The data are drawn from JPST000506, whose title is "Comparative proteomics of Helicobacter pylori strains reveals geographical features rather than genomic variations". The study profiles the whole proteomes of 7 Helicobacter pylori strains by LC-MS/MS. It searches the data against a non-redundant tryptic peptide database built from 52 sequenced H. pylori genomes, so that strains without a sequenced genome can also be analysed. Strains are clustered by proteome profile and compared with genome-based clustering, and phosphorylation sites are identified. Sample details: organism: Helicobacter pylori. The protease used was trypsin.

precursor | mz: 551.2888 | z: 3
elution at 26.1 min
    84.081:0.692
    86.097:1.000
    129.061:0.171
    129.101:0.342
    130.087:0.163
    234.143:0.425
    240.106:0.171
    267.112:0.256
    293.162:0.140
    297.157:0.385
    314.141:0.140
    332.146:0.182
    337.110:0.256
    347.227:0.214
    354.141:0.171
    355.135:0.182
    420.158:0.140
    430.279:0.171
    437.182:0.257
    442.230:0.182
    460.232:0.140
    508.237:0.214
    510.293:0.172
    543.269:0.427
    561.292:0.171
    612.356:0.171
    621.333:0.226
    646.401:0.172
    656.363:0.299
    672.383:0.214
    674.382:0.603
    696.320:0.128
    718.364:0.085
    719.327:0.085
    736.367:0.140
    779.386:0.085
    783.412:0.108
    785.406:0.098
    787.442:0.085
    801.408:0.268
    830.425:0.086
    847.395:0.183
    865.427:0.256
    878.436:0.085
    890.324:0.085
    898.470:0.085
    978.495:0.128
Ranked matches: {"KTETTLIEQNM(ox)LSK": "90%"}
Modified residues: oxidation on M11; Elemental formula: C69H122N18O26S; Explained intensity: 59%; Backbone bonds with an ion: 7 of 13; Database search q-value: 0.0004; Species: Helicobacter pylori
Annotated peaks: imm. L/I at 86.10; imm. K-NH3 at 84.08; b6 at 674.38; b5-H2O at 543.27; y2 at 234.14; y1-H2O at 129.10; b6-H2O at 656.36; y7-CH4SO at 801.41; y7 at 865.43; y3 at 347.23; y7-H2O at 847.40; int(TET) at 332.15; b4-H2O at 442.23; b5 at 561.29; y1-NH3 at 130.09; b4 at 460.23; y6 at 736.37; y8 at 978.50; y6-H2O at 718.36; y6-NH3 at 719.33; b7 at 787.44; b8-H2O at 898.47